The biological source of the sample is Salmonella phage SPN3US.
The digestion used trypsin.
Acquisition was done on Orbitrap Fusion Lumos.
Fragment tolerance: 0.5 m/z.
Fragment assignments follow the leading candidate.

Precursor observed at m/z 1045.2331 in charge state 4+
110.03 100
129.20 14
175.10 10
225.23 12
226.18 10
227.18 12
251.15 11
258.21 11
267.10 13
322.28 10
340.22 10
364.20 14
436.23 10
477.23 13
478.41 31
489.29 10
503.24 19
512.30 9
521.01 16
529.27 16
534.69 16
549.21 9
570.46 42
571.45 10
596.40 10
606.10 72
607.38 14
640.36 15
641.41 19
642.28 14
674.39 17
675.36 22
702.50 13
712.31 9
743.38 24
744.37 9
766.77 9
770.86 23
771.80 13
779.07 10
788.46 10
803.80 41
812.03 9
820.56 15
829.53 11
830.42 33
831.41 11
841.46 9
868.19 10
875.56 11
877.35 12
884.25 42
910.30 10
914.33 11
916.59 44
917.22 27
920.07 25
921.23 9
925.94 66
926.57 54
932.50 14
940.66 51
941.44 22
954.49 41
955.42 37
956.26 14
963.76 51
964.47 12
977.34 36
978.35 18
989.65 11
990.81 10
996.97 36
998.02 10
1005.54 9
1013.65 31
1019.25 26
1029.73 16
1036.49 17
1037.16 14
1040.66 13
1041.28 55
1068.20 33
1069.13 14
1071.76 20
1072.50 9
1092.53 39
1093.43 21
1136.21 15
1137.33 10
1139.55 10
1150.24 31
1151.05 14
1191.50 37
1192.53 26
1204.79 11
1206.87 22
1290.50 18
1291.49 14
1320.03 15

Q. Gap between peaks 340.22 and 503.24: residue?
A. Gap 163.02: tyrosine (Y), residue mass 163.06.

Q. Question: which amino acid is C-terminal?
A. K = lysine.

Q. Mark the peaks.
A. 549.21 y_4+, 606.10 y_5+ +G, 743.38 y_6+ +H, 830.42 y_7+ +S, 977.34 y_8+ +F, 1191.50 y_10+ +VD, 596.40 y_10++, 1290.50 y_11+ +V, 702.50 y_12++ +L, 940.66 y_16++, 1071.76 y_18++ +FD, 1136.21 y_19++ +E, 1204.79 y_20++ +H, 340.22 b_3+ +KPN, 503.24 b_4+ +Y, 640.36 b_5+ +H, 478.41 b_8++ +AED, 534.69 b_9++ +I, 1139.55 b_10+ +A, 570.46 b_10++, 641.41 b_12++ +AA, 779.07 b_14++ +C[Carbamidomethyl]D, 829.53 b_15++ +T, 954.49 b_17++ +LH, 1019.25 b_18++ +E, 1150.24 b_20++ +FD, 1206.87 b_21++ +L, 925.94 b_24+++ +PEH, 963.76 b_25+++ +L, 1068.20 b_28+++ or b_9+, 1092.53 y_9+ or b_19++, 110.03 immonium H, 744.37 y_6+ 13C, 831.41 y_7+ 13C, 978.35 y_8+ 13C, 1291.49 y_11+ 13C

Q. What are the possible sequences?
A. KPNYHAEDIAAAC[Carbamidomethyl]DTLHEFDLPEHLVVDFSHGNC[Carbamidomethyl]QK
Confidence: very strong
Other possibilities: none

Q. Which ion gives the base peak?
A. The signal at m/z 110.03 corresponds to immonium H, namely the immonium ion of histidine.

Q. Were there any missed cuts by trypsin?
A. Zero missed sites.

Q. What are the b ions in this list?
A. b3, b4, b5, b8, b9, b10, b12, b14, b15, b17, b18, b20, b21, b24 and b25.

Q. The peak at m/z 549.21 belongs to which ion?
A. Identity of m/z 549.21: y_4+ - the last 4 residues (NCQK), charge 1+.